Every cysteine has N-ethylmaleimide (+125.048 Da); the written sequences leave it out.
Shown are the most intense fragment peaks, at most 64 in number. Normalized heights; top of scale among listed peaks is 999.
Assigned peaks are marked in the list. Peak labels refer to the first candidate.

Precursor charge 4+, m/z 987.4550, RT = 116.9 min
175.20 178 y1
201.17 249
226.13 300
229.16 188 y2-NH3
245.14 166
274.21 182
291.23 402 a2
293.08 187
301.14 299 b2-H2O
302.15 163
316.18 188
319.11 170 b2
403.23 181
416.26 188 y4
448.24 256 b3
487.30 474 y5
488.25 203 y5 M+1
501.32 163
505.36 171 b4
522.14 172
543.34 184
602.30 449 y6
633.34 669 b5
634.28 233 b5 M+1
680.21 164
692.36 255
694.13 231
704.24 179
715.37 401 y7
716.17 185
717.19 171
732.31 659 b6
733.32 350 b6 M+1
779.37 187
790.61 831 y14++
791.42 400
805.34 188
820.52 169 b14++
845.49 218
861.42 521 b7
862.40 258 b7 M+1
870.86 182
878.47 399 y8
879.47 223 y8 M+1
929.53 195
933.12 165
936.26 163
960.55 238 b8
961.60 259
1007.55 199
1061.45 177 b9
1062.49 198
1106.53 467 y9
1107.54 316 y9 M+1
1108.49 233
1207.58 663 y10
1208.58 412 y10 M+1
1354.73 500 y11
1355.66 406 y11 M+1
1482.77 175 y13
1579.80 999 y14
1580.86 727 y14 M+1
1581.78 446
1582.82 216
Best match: [Acetyl]-IYEGQVEVTGDEYNVESIDGQPGAFTCYLDAGLAR
Confidence: 0.85
Runners-up: none
Cleavages seen: 20 of 34
Organism: Homo sapiens

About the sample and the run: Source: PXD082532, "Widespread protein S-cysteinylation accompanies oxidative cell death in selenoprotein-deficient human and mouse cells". The study's record names Homo sapiens and Mus musculus. The sample: extract: in-gel tryptic digest. The digesting enzyme was trypsin. Which instrument and fragmentation? Orbitrap Fusion Lumos and HCD. Expect fragment mass errors of up to 0.5 m/z.